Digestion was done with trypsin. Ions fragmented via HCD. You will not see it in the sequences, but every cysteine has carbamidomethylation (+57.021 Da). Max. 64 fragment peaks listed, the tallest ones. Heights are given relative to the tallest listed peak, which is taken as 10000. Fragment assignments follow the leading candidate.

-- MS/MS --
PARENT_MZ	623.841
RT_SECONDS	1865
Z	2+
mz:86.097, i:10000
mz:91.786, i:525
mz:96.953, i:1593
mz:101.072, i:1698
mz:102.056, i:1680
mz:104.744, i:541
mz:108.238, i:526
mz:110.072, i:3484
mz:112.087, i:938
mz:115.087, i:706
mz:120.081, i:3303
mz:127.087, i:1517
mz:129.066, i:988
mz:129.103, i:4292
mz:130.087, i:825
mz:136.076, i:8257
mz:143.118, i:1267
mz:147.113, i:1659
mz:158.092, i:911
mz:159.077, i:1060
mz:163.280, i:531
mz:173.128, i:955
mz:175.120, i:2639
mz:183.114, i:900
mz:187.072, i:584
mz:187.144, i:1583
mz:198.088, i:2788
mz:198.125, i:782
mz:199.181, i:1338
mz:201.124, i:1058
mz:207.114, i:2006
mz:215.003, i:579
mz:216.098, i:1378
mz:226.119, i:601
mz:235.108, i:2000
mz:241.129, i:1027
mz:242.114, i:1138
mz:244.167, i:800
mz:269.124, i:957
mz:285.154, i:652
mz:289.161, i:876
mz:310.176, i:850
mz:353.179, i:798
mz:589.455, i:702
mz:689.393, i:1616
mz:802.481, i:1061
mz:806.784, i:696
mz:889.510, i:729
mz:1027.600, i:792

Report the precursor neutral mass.
By the relation M = (m/z − 1.00728) × 2, M is 1245.667 Da.

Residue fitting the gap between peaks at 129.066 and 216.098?
The step is 87.032; serine (S) has residue mass 87.032 and matches it.

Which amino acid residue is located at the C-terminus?
That is arginine (R).

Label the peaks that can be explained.
175.120 [y1+] | 289.161 [y2+] | 689.393 [y6+] | 802.481 [y7+] | 889.510 [y8+] | 129.066 [b2+] | 216.098 [b3+] | 158.092 [y1-NH3+] | 198.088 [b3-H2O+] | 269.124 [b4-H2O+] | 101.072 [a2+] | 86.097 [Imm-L/I] | 112.087 [Imm-R-NH3]

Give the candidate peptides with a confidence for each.
1. AGSAASLSTLVNR (prob. 0.99)

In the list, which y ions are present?
y1, y2, y6, y7 and y8.

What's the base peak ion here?
The ion observed at m/z 86.097 is Imm-L/I. It represents the immonium ion of leucine or isoleucine.

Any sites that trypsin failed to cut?
None.